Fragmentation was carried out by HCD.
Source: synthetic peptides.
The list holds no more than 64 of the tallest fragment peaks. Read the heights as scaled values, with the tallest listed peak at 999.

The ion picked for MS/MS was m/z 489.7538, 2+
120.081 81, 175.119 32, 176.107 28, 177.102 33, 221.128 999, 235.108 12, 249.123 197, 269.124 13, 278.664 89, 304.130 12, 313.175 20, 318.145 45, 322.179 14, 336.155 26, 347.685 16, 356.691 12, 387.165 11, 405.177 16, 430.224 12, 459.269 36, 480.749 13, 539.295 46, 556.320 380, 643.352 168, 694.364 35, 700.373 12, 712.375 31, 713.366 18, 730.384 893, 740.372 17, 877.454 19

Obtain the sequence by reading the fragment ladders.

With m/z 489.7538 and charge 2+, the precursor has a neutral mass of 977.493 Da.

The y series is read from the C-terminus and starts from water plus a proton (19.018):
y1 175.119: +156.101 = R
y(n) 459.269: +284.150 = tentatively Q + R, order unknown
y(n) 556.320: +97.051 = P
y(n) 643.352: +87.032 = S
y(n) 730.384: +87.032 = S
y(n) 877.454: +147.070 = F
From the final y ion to the whole peptide (MH+): 101.05 = T

The b-ion series, read from the N-terminus, with a start of 1.007 (one proton):
b2 249.123: +248.116 = tentatively F + T, order unknown
b3 336.155: +87.032 = S

Combined: TFSSP<gap 284.150>R. These steps give only the mass of each gap.

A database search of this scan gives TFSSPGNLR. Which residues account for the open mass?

The gap of 284.150 is GNL, calculated 284.148.
Peptide mass: 977.493 Da (calculated).

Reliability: secure
Annotation: 175.119 is y1, 459.269 is y4, 556.320 is y5, 278.664 is y5^2, 643.352 is y6, 322.179 is y6^2, 730.384 is y7, 877.454 is y8, 249.123 is b2, 336.155 is b3, 539.295 is y5-NH3, 313.175 is y6-H2O^2, 712.375 is y7-H2O, 356.691 is y7-H2O^2, 430.224 is y8-H2O^2, 318.145 is b3-H2O, 405.177 is b4-H2O, 221.128 is a2, 480.749 is parent-H2O^2, 235.108 is FS internal, 269.124 is PGN internal, 120.081 is imm. F